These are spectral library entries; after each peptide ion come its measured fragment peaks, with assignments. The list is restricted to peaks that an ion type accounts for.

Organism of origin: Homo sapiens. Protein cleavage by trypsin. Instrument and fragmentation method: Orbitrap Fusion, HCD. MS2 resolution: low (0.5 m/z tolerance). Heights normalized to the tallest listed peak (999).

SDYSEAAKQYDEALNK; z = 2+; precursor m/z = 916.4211
136.1	585	Y immonium
175.2	278	a2
261.2	604	y2
348.1	546	b3-H2O
357.1	276	y3-NH3
374.2	439	y3
435.3	383	b4-H2O
445.3	442	y4
453.3	395	b4
574.4	483	y5
815.6	999	y14 2+
980.6	601	y8
1108.7	434	y9
1109.7	348	y9 isotope
1250.8	330	y11
1258.7	452	b11
Probability correct: 99%

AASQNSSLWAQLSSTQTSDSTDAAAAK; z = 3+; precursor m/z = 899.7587
129.1	228	y1-H2O
159.1	227	W immonium
200.1	275	y2-H2O
218.2	140	y2
230.1	217	b3
289.2	173	y3
431.2	181	y5
455.2	138	b5-NH3
546.3	169	y6
559.2	189	b6
573.0	152	b11 2+
583.4	166	y12 2+
628.3	165	b7-H2O
647.3	217	y7
734.5	375	y8
741.4	273	b8-H2O
759.3	210	b8
849.5	400	y9
894.2	281	precursor-H2O 3+
936.5	699	y10
937.5	374	y10 isotope
945.7	345	b9
970.4	203	y19 2+
1016.6	227	b10
1037.5	999	y11
1038.5	459	y11 isotope
1144.5	403	b11
1148.6	257	y12-NH3
1165.6	278	y12
1166.5	179	y12 isotope
1266.6	296	y13
1267.7	231	y13 isotope
1353.7	246	y14
1354.7	136	y14 isotope
1440.7	264	y15
1441.7	198	y15 isotope
Probability correct: 99%

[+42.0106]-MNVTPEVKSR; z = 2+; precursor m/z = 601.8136
146.0	77	a1
174.1	155	b1
262.2	34	y2
288.1	384	b2
358.2	186	y6 2+
387.2	173	b3
390.2	50	y3
408.9	103	y7 2+
470.3	29	b4-H2O
488.2	112	b4
489.3	118	y4
515.4	94	y9 2+
593.1	117	precursor-H2O 2+
618.4	69	y5
698.4	59	y6-NH3
715.5	999	y6
716.5	343	y6 isotope
816.5	633	y7
817.5	200	y7 isotope
915.6	114	y8
916.6	43	y8 isotope
1028.6	15	b9
1029.6	74	y9
1030.6	31	y9 isotope
Probability correct: 99%

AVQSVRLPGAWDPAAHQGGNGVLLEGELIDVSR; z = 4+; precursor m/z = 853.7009
143.1	80	a2
175.1	93	y1
243.1	68	b5 2+
262.1	78	y2
361.4	115	y3
468.4	62	b5-NH3
476.3	201	y4
485.3	72	b5
589.4	290	y5
590.5	101	y5 isotope
633.9	141	b19 3+
702.5	261	y6
724.0	130	b22 3+
888.5	493	y8
889.5	274	y8 isotope
979.7	140	b10
1017.6	427	y9
1018.6	233	y9 isotope
1035.8	520	b21 2+
1085.4	999	b22 2+
1130.7	153	y10
1141.9	764	b23 2+
1198.5	152	b24 2+
1243.7	102	y11
1280.7	209	b12
1281.8	155	b12 isotope
1291.3	73	b26 2+
1356.0	130	b27 2+
Probability correct: 99%